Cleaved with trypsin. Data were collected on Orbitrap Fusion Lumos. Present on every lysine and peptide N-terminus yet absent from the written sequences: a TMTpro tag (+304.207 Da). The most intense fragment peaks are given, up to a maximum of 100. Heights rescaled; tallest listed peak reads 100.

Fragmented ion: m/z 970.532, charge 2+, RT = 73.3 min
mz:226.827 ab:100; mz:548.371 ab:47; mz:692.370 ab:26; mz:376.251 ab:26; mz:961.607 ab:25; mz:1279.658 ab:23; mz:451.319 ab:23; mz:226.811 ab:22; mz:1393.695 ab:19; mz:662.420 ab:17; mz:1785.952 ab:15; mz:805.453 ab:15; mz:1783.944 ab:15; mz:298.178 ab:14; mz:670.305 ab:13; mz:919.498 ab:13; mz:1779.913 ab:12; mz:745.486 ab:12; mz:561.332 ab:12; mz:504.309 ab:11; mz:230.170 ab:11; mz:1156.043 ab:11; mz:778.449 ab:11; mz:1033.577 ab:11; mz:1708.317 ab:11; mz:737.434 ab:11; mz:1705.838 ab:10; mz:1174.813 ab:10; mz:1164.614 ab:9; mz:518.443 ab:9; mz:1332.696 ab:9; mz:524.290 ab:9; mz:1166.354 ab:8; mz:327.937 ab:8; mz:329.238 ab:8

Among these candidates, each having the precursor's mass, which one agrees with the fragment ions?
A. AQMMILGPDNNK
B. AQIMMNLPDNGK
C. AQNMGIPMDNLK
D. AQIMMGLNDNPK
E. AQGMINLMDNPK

E, AQGMINLMDNPK. Matches (b and y ions) = 3 for A, 3 for B, 4 for C, 5 for D and 9 for E.

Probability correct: 99%
Annotated peaks: 451.319 [y1], 548.371 [y2], 662.420 [y3], 376.251 [b1], 504.309 [b2], 561.332 [b3], 692.370 [b4], 805.453 [b5], 919.498 [b6]